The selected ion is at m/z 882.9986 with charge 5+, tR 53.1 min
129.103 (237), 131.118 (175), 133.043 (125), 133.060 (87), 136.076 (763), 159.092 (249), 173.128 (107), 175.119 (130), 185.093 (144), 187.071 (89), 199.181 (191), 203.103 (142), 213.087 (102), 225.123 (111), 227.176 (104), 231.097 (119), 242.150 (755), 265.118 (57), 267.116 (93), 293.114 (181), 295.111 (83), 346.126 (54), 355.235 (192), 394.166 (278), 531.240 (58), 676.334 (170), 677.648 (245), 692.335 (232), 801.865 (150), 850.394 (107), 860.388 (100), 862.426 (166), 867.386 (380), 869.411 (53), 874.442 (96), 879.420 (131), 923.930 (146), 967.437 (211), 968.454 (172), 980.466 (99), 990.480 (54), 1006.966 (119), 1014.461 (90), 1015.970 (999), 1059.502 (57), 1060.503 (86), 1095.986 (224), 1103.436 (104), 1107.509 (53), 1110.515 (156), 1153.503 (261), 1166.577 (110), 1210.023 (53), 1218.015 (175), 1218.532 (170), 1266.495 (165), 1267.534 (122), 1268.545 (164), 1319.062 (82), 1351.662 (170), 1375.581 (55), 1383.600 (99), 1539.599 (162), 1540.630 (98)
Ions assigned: y1-H2O (129.10), Imm-C(cam) (133.04), Imm-Y (136.08), internal-PS (185.09), internal-TT (203.10), internal-ET-H2O (213.09), b2-NH3 (225.12), internal-ET (231.10), b2 (242.15), internal-YE-CO (265.12), internal-MY-CO (267.12), internal-YE (293.11), internal-MY (295.11), internal-TED (346.13), b3 (355.24), internal-YET (394.17), y4 (531.24), y16+++ (677.65), y12++ (801.87), y13++ (867.39), y14++ (923.93), y15++ (967.44), y16-H2O++ (1006.97), y16++ (1015.97), y8 (1060.50), y17++ (1095.99), b19++ (1110.52), y18++ (1153.50), y19++ (1218.02), y20++ (1268.55), y21++ (1319.06), y22++ (1383.60)
Candidate peptides: {"IQIFEKGDFSGQMYETTEDC[Carbamidomethyl]PSIMEQ[Deamidated]FHMREIHSC[Carbamidomethyl]K isolated at M+1": "35%", "IQIFEKGDFSGQ[Deamidated]MYETTEDC[Carbamidomethyl]PSIMEQ[Deamidated]FHMREIHSC[Carbamidomethyl]K": "25%", "another sequence or form": "40%"}
Observed mass: 4409.957 Da (M+1 peak)

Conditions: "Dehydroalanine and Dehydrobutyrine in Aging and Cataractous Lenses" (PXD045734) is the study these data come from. The material is from Homo sapiens. Experimental condition: material: lens fiber cells; extract: urea-insoluble fraction; lens region: inner nucleus. The proteins were cleaved with trypsin. Note that the data were acquired on Q Exactive with HCD fragmentation.